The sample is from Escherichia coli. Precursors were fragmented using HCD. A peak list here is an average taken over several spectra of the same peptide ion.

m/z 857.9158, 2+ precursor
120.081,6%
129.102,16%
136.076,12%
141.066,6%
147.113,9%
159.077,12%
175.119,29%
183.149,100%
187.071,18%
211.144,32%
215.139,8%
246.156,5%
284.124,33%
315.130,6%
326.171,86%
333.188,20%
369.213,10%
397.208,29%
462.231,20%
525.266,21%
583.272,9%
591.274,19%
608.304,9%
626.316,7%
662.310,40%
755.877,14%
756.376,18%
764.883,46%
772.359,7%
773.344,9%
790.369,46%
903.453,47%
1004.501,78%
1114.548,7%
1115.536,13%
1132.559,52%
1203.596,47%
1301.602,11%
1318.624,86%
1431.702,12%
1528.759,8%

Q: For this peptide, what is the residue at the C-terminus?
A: Arginine, symbol R.

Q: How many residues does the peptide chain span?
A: A total of 16 residues.

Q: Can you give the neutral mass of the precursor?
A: Using (m/z − 1.00728) × 2, the mass is 1713.817 Da.

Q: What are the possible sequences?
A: GEPIDAQTLQAEESAR (confidence 99%)

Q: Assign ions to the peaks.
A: 159.077 (a2), 175.119 (y1), 183.149 (internal PI-CO), 187.071 (b2), 211.144 (internal PI), 215.139 (internal TL), 246.156 (y2), 284.124 (b3), 315.130 (internal DAQ), 326.171 (internal PID), 333.188 (y3), 369.213 (a4), 397.208 (b4), 462.231 (y4), 525.266 (internal PIDAQ), 583.272 (b6), 591.274 (y5), 626.316 (internal PIDAQT), 662.310 (y6), 755.877 (y14-H2O^2+), 756.376 (y14-NH3^2+), 764.883 (y14^2+), 772.359 (y7-H2O), 773.344 (y7-NH3), 790.369 (y7), 903.453 (y8), 1004.501 (y9), 1114.548 (y10-H2O), 1115.536 (y10-NH3), 1132.559 (y10), 1203.596 (y11), 1301.602 (y12-NH3), 1318.624 (y12), 1431.702 (y13), 1528.759 (y14)

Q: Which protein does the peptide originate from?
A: Adenine deaminase (ade, P31441), residues 361 to 376.

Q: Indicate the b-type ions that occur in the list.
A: b2, b3, b4 and b6.